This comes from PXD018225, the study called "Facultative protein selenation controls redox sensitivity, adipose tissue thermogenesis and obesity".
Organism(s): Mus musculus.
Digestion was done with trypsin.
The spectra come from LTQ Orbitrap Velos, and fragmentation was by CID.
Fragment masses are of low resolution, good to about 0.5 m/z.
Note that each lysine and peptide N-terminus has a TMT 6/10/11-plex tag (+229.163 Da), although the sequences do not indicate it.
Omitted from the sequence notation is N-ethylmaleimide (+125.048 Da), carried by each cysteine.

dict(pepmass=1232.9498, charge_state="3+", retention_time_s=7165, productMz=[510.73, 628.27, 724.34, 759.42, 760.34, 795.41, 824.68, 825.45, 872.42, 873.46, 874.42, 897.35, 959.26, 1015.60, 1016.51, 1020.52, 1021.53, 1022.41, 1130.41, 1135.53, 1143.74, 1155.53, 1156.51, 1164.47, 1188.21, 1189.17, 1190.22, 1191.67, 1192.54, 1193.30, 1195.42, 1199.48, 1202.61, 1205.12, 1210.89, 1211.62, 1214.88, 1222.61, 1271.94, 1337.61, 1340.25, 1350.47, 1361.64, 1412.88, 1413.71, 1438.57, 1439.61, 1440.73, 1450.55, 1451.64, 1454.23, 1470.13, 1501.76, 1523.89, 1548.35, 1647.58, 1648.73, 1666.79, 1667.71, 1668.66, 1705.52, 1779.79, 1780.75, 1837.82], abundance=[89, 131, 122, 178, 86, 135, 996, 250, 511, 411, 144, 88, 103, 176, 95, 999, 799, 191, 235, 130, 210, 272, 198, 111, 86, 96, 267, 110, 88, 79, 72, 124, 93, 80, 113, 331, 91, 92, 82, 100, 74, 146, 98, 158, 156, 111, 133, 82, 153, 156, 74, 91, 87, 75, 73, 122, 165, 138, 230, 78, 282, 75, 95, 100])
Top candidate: CATELPWAPDLDLGPDPSLSQDPGAAALHDLR selected as M+1 [low, 45%]; or CATELPWAPDLDLGPDPSLSQ[+0.9840]DPGAAALHDLR [very low, 25%]
Deamidation and a 13C precursor both add about 1 Da.
Measured neutral mass: 3695.828 Da (M+1 peak)
Annotation for the first candidate:
* 724.34 = y6
* 795.41 = y7
* 1020.52 = y10
* 510.73 = y10(2+)
* 1135.53 = y11
* 824.68 = y16(2+)
* 959.26 = y19(2+)
* 1015.60 = y20(2+)
* 1412.88 = y27(2+)
* 759.42 = b4
* 872.42 = b5
* 1155.53 = b7
* 1438.57 = b10
* 1666.79 = b12
* 1779.79 = b13
* 1451.64 = b25(2+)
* 1647.58 = b29(2+)
* 1648.73 = b12-18
* 1523.89 = a11
* 760.34 = b4 13C
* 1021.53 = y10 13C
* 1156.51 = b7 13C
* 1780.75 = b13 13C